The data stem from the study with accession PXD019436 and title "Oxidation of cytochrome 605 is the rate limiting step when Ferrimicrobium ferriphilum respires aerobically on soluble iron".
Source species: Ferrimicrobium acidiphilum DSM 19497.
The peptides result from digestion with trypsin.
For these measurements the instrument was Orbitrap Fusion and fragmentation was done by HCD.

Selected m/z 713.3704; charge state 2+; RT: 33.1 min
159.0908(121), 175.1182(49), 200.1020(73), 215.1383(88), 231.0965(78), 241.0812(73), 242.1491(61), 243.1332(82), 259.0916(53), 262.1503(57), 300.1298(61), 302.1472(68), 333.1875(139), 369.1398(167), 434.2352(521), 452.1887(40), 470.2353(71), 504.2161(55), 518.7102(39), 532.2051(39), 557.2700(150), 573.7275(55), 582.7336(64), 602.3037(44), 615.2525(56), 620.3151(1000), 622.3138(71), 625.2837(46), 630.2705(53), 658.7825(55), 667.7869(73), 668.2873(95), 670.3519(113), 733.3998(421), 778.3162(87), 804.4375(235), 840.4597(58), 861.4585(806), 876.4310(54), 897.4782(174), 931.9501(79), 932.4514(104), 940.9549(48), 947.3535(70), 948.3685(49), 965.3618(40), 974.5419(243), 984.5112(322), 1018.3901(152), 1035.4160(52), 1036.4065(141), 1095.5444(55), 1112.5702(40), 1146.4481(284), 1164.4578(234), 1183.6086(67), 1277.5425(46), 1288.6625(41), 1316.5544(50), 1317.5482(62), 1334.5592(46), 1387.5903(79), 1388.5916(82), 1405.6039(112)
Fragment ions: y3 +GSH at 300.1298; y5 +GL at 470.2353; y6 +S at 557.2700; y7 +L at 670.3519; y9 +GL at 840.4597; y10 +G at 897.4782; y11 +S at 984.5112; y12 +Q at 1112.5702; b2 +EL at 243.1332; y12-NH3 at 1095.5444; a2 at 215.1383
Sequence: ELAQSGGLLSGLGSH - 99%
Theoretical neutral mass: 1424.7260 Da | Mass error: +0.2 ppm | Protein: NADH-quinone oxidoreductase (nqo3, A0A0D8FYQ4) | Position in protein: 636-650 | Neutral mass: 1424.726 Da | Peptide ends: one end was not made by the enzyme | Stretches of unproven order: E1-L2, G7-L8, G11-L12, G13-H15